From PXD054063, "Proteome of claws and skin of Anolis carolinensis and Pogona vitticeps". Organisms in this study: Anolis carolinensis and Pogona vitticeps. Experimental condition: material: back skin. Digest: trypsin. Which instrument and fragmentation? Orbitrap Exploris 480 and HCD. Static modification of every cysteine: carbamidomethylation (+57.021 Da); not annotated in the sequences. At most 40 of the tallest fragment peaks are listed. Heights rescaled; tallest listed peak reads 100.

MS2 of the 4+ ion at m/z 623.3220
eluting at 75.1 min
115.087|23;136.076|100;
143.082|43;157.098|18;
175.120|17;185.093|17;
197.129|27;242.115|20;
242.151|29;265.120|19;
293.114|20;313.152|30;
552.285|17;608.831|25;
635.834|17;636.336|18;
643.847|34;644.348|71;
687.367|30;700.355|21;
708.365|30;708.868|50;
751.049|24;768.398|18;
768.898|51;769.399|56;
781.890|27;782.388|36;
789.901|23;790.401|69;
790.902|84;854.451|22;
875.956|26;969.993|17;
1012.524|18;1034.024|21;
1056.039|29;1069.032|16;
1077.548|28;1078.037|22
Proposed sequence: AAVPSGASTGIYEALELRDGDK[+43.0058]AR
Match confidence: 30%
Alternative assignments: -
Ion assignments:
115.087 a2
136.076 Y immonium
143.082 b2
175.120 y1
242.115 int PSG
242.151 b3
313.152 int PSGA
643.847 y11++
708.365 y12++
708.868 y12++ isotope
789.901 y13++